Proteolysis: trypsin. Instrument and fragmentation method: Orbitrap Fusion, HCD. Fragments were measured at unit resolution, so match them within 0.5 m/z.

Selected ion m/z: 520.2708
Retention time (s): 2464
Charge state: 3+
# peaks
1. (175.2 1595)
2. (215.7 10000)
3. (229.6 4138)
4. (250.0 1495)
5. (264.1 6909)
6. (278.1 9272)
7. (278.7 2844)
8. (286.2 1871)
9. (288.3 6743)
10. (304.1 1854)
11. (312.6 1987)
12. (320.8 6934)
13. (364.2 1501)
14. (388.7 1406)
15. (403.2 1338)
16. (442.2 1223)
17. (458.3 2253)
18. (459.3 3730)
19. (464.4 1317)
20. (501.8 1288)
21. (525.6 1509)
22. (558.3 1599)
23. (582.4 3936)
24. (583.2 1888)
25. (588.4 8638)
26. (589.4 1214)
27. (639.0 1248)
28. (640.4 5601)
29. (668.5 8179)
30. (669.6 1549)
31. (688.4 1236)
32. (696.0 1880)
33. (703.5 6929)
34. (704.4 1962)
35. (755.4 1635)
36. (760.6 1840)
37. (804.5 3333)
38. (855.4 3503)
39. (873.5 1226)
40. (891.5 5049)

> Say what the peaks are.
175.2 y1 +R
288.3 y2 +L
588.4 y5 +GQD
703.5 y6 +D
804.5 y7 +T
891.5 y8 +S
304.1 b2 +FR
458.3 b4 +GP
229.6 b4(2+)
668.5 b6 +PI
755.4 b7 +S
873.5 y8-H2O
286.2 b2-H2O
589.4 y5 13C
669.6 b6 13C
704.4 y6 13C

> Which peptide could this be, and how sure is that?
  FRGPPISTDGQDLR	0.99